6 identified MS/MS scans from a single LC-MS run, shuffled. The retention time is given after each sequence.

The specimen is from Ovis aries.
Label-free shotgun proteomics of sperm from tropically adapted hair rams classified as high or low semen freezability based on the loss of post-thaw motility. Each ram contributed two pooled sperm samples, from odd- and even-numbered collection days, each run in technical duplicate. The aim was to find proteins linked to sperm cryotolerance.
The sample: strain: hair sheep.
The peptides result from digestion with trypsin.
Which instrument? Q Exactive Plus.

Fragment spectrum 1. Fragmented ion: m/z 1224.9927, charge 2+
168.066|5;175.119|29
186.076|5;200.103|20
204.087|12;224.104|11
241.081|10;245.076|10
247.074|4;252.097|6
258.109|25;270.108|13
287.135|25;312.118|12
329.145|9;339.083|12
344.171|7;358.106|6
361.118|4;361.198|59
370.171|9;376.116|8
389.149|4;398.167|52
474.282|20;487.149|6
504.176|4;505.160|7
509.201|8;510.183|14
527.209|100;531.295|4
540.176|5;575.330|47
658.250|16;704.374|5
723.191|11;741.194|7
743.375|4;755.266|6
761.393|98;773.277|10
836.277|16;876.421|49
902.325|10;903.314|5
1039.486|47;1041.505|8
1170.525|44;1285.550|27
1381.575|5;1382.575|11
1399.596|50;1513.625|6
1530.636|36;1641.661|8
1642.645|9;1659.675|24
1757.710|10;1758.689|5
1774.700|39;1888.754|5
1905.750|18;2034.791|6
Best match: QSAQEMDEMNDMYDGETIWR
Conf.: confident
Annotated peaks: 175.12 = y1 | 200.10 = internal AQ | 245.08 = internal DE | 247.07 = internal MD | 258.11 = internal QE | 270.11 = b3-NH3 | 287.14 = b3 | 329.15 = internal AQE | 344.17 = y2-NH3 | 358.11 = internal EMD-H2O | 361.12 = internal MND | 361.20 = y2 | 376.12 = internal EMD | 389.15 = internal QEM | 398.17 = b4-NH3 | 474.28 = y3 | 504.18 = internal QEMD | 505.16 = internal EMDE | 527.21 = b5-NH3 | 575.33 = y4 | 658.25 = b6-NH3 | 704.37 = y5 | 761.39 = y6 | 773.28 = b7-NH3 | 876.42 = y7 | 902.33 = b8-NH3 | 1039.49 = y8 | 1170.53 = y9 | 1285.55 = y10 | 1381.58 = y11-H2O | 1382.58 = y11-NH3 | 1399.60 = y11 | 1530.64 = y12 | 1641.66 = y13-H2O | 1642.65 = y13-NH3 | 1659.68 = y13 | 1774.70 = y14 | 1905.75 = y15 | 2034.79 = y16
RT: 82.1 min

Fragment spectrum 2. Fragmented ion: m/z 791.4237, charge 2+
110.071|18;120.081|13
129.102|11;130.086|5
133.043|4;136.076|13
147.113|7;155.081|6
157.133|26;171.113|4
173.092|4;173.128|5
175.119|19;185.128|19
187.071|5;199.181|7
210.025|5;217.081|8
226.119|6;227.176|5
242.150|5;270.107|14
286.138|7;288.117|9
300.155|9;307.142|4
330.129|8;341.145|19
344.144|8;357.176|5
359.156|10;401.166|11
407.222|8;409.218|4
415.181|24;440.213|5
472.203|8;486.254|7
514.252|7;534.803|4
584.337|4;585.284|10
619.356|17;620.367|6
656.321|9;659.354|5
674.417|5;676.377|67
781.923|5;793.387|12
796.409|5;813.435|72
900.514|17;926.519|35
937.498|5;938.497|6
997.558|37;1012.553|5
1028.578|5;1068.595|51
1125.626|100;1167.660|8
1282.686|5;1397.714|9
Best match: ALDDVAALHGPIAYR
Conf.: confident
Annotated peaks: 110.07 = imm. H | 136.08 = imm. Y | 155.08 = internal GP | 157.13 = a2 | 171.11 = internal VA | 175.12 = y1 | 185.13 = b2 | 242.15 = internal VAA | 286.14 = internal DVA | 300.16 = b3 | 330.13 = internal DDV | 344.14 = internal LDD | 357.18 = internal DVAA | 401.17 = internal DDVA | 407.22 = y7²⁺ | 409.22 = y3 | 415.18 = b4 | 486.25 = a5 | 514.25 = b5 | 534.80 = y10²⁺ | 584.34 = y11²⁺ | 585.28 = b6 | 619.36 = y5 | 656.32 = b7 | 659.35 = y6-NH3 | 676.38 = y6 | 796.41 = y7-NH3 | 813.44 = y7 | 926.52 = y8 | 997.56 = y9 | 1068.60 = y10 | 1167.66 = y11 | 1282.69 = y12 | 1397.71 = y13
RT: 48.0 min

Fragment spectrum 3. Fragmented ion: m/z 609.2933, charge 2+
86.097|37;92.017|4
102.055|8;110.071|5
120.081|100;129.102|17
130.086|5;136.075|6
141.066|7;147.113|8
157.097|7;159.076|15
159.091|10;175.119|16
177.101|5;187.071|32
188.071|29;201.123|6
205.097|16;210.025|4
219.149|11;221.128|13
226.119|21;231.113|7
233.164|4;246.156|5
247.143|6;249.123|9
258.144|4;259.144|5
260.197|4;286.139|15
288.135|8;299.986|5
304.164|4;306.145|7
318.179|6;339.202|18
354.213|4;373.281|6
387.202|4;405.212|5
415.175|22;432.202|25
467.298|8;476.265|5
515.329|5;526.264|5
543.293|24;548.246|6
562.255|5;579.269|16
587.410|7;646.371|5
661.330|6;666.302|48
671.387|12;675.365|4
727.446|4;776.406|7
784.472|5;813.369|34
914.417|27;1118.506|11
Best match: VGFTFSFPC[+57.0215]R
Conf.: confident
Annotated peaks: 120.08 = imm. F | 129.10 = a2 | 157.10 = b2 | 175.12 = y1 | 177.10 = internal GF-CO | 205.10 = internal GF | 221.13 = internal FT-CO | 231.11 = internal FT-H2O | 249.12 = internal FT | 288.14 = internal GFT-H2O | 304.16 = b3 | 306.15 = internal GFT | 387.20 = b4-H2O | 405.21 = b4 | 415.18 = y3-NH3 | 432.20 = y3 | 579.27 = y4 | 666.30 = y5 | 813.37 = y6 | 914.42 = y7 | 1118.51 = y9
RT: 67.1 min

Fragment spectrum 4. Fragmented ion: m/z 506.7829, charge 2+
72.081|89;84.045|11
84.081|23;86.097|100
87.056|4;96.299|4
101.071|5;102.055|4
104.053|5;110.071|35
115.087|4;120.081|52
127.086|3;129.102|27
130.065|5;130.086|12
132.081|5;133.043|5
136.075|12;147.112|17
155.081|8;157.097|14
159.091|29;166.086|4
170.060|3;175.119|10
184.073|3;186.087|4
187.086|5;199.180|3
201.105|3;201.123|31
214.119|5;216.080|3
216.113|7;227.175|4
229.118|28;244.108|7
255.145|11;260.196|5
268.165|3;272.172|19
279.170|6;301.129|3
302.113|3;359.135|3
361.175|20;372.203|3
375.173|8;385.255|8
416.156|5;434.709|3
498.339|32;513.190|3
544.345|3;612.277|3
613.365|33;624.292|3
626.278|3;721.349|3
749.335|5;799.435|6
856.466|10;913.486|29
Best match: VGGWDLLPR
Conf.: confident
Annotated peaks: 72.08 = imm. V | 86.10 = imm. L/I | 129.10 = a2 | 157.10 = b2 | 159.09 = imm. W | 175.12 = y1 | 199.18 = internal LL-CO | 201.12 = internal DL-CO | 214.12 = b3 | 216.11 = internal GW-CO | 227.18 = internal LL | 229.12 = internal DL | 244.11 = internal GW | 255.15 = y2-NH3 | 272.17 = y2 | 301.13 = internal GGW | 302.11 = internal WD | 359.14 = internal GWD | 385.26 = y3 | 416.16 = internal GGWD | 498.34 = y4 | 613.37 = y5 | 856.47 = y7 | 913.49 = y8
RT: 58.6 min

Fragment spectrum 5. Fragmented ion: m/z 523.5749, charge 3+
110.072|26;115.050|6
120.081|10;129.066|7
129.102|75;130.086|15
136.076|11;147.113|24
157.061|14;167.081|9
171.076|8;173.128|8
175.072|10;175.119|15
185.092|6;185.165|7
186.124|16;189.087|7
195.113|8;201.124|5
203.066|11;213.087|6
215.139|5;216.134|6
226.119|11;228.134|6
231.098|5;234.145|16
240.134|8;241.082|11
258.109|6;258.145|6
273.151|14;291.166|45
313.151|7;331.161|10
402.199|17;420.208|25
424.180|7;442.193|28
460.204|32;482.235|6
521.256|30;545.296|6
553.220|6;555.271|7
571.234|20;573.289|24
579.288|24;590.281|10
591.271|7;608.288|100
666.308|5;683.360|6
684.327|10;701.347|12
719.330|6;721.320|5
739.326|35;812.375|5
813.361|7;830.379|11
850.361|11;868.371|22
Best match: SDKELQEMSTEGSK
Conf.: confident
Annotated peaks: 129.10 = y1-H2O | 130.09 = y1-NH3 | 147.11 = y1 | 171.08 = internal ST-H2O | 175.07 = a2 | 189.09 = internal ST | 203.07 = b2 | 213.09 = internal TE-H2O | 216.13 = y2-H2O | 231.10 = internal TE | 234.15 = y2 | 240.13 = internal KE-H2O | 258.11 = internal QE | 258.15 = internal KE | 291.17 = y3 | 313.15 = b3-H2O | 331.16 = b3 | 402.20 = y4-H2O | 420.21 = y4 | 442.19 = b4-H2O | 460.20 = b4 | 521.26 = y5 | 545.30 = a5 | 573.29 = b5 | 590.28 = y6-H2O | 608.29 = y6 | 701.35 = b6 | 721.32 = y7-H2O | 739.33 = y7 | 812.38 = b7-H2O | 813.36 = b7-NH3 | 850.36 = y8-H2O | 868.37 = y8
RT: 29.3 min

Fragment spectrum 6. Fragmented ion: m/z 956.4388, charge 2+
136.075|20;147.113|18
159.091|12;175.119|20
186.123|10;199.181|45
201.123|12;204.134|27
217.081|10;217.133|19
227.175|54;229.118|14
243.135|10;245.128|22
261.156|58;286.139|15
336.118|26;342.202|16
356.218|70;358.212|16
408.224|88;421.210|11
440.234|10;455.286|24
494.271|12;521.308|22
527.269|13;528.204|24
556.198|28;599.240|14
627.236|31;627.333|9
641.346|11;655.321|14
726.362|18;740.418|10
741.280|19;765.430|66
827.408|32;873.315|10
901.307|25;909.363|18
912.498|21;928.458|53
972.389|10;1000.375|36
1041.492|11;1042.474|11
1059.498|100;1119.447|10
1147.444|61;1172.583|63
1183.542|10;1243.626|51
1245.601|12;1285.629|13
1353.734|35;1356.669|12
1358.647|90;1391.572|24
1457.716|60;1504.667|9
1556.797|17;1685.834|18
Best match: SESDHANC[+57.0215]VFPFIFGGK
Conf.: confident
Annotated peaks: 147.11 = y1 | 186.12 = y2-H2O | 204.13 = y2 | 217.08 = b2 | 261.16 = y3 | 358.21 = internal PFI | 408.22 = y4 | 521.31 = y5 | 528.20 = a5 | 556.20 = b5 | 599.24 = a6 | 627.24 = b6 | 741.28 = b7 | 765.43 = y7 | 873.32 = a8 | 901.31 = b8 | 912.50 = y8 | 972.39 = a9 | 1000.38 = b9 | 1119.45 = a10 | 1147.44 = b10 | 1285.63 = y11 | 1356.67 = y12 | 1391.57 = b12
RT: 75.9 min